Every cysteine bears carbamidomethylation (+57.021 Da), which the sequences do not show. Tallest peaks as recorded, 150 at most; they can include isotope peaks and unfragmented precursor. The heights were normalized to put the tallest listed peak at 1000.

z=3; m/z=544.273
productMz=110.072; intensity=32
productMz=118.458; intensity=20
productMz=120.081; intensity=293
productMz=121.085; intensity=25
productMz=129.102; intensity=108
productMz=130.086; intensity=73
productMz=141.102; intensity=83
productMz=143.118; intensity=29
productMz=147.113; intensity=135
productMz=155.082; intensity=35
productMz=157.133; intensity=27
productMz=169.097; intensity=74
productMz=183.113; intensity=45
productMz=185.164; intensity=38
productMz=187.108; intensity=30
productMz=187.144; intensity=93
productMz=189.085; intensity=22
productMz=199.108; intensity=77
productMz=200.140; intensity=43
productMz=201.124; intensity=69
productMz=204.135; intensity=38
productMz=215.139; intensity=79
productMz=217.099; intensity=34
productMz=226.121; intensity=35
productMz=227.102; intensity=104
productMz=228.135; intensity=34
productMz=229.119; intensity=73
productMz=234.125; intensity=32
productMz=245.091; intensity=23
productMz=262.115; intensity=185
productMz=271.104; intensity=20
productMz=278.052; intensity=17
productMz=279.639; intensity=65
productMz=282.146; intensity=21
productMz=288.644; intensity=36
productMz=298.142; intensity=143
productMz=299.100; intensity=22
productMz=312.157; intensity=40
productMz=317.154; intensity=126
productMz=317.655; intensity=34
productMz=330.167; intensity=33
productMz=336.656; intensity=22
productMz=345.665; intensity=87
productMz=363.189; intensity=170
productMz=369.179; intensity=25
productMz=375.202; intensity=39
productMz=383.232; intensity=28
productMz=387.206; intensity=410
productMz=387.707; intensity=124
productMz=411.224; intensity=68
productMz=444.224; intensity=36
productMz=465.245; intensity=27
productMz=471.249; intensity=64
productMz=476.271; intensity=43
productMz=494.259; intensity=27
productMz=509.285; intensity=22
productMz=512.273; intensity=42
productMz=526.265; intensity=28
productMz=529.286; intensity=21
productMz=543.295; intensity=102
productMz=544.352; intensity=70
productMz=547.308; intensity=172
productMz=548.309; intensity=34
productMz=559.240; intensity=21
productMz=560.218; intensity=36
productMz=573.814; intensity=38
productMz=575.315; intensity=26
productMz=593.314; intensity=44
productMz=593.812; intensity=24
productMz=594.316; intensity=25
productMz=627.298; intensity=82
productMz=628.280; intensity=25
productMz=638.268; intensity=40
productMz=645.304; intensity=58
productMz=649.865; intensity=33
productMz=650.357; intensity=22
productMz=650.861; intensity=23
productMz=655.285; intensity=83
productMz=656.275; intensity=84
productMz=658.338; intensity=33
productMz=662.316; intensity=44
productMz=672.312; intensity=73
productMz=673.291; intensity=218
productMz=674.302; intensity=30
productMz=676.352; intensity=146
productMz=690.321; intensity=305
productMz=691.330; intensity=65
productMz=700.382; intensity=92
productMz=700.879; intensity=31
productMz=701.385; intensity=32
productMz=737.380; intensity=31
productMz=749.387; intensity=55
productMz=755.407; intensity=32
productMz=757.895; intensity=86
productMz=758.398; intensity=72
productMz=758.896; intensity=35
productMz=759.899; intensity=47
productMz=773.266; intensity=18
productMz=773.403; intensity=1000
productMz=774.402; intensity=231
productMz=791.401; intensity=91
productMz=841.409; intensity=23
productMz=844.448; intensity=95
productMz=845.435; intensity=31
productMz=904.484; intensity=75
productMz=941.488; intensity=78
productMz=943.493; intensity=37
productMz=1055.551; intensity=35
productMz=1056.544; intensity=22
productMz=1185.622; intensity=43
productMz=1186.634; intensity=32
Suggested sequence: FNISNGGPAPEAITDK (0.99)
Modified residues: none | Cleavages seen: 11 of 15 | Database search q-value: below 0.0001 | Neutral mass: 1629.797 Da | Residues whose order the peaks leave open: F1-N2, S4-N5, T14-D15
Ions assigned: F immonium (120.081); F immonium isotope (121.085); y1-H2O (129.102); y1-NH3 (130.086); PA-CO internal (141.102); y1 (147.113); GP internal (155.082); PA internal (169.097); IS-H2O internal (183.113); IT-CO internal (187.144); PE-CO internal (199.108); NI-CO internal (200.140); IS internal (201.124); IT internal (215.139); GPA internal (226.121); PE internal (227.102); NI internal (228.135); a2 (234.125); b2-NH3 (245.091); b2 (262.115); APE internal (298.142); y6-NH3++ (330.167); y3 (363.189); APEA internal (369.179); b3 (375.202); y7++ (387.206); y7++ isotope (387.707); PEAI internal (411.224); b4-H2O (444.224); y9++ (471.249); y4 (476.271); PEAIT internal (512.273); y5 (547.308); y5 isotope (548.309); PEAITD internal (627.298); y6-H2O (658.338); b7-H2O (672.312); b7-NH3 (673.291); y6 (676.352); b7 (690.321); b7 isotope (691.330); y7 (773.403); y7 isotope (774.402); y8 (844.448); y9 (941.488); y11 (1055.551)

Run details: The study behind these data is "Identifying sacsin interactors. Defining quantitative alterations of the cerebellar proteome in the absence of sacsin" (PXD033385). The study covers Homo sapiens and Mus musculus. Experimental condition: strain: C57BL/6; material: cerebellum; genotype: wild type; extract: whole tissue lysate (8 M urea); method: Orbitrap Exploris 480. The digestion used trypsin. For these spectra the fragmentation method was HCD.